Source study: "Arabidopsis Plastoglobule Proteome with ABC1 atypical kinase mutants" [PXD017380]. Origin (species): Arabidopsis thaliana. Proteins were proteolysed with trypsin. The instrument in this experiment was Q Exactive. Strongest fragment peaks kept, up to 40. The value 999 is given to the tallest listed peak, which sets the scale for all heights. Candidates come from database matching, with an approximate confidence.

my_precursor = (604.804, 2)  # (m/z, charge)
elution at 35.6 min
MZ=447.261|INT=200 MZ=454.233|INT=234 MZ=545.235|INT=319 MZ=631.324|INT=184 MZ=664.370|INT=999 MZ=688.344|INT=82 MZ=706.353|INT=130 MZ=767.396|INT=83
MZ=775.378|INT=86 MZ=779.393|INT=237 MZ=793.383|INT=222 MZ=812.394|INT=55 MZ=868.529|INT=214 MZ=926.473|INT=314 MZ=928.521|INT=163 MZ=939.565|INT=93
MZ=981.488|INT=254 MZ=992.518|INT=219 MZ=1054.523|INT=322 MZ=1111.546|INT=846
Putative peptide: PGGAFDPLGYSK, 99%
Modified residues: none; Share of listed intensity explained: 63%; Bonds covered: 7 of 11; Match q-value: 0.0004; Observed mass: 1207.593 Da; Order not shown by the fragments: G3-A4, P7-L8, Y10-K12
Fragment annotation: {"y4": 454.233, "b6": 545.235, "y6": 664.370, "y7": 779.393, "b9": 812.394, "y8": 926.473, "y10": 1054.523, "y11": 1111.546}